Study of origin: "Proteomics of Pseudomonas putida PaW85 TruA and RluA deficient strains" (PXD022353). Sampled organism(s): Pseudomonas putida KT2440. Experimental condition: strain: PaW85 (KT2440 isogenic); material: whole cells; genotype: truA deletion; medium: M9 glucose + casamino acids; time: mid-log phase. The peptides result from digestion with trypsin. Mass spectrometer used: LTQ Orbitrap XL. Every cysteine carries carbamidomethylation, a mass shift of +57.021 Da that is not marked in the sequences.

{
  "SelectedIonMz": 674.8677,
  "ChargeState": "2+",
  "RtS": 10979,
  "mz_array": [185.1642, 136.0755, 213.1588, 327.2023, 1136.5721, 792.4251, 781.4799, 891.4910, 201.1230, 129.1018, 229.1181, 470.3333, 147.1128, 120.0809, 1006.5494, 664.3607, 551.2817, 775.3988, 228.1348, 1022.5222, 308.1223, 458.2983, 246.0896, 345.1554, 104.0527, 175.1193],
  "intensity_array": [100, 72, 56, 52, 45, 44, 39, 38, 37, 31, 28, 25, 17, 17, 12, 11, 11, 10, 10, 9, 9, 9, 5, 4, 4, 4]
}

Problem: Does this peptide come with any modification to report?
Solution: None to report.

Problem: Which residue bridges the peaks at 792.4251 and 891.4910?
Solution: Gap of 99.0659 observed, consistent with residue mass 99.0684 for valine (V).

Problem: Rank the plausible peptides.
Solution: VLNMVQLDAFAK
Reliability: firm, 99%
Alternatives: nothing close

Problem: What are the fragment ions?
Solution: a2 = 185.16; b2 = 213.16; b3 = 327.20; y10 = 1136.57; y7 = 792.43; y8 = 891.49; y2-NH3 = 201.12; y1-H2O = 129.10; LD internal = 229.12; y1 = 147.11; immonium F = 120.08; y6 = 664.36; y5 = 551.28; y7-NH3 = 775.40; LN internal = 228.13; y9 = 1022.52; NM internal = 246.09; NMV internal = 345.16; immonium M = 104.05

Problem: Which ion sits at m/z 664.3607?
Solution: The ion at m/z 664.3607 is y6, corresponding to the last 6 residues (LDAFAK), charge 1+.

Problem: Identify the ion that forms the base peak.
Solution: The peak at m/z 185.1642 is assigned to a2, which represents the first 2 residues (VL), charge 1+, minus CO.

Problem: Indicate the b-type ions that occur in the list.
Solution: b2 and b3.

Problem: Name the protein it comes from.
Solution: Spermidine/putrescine import ATP-binding protein PotA (potA, Q88QS7), residues 129 to 140.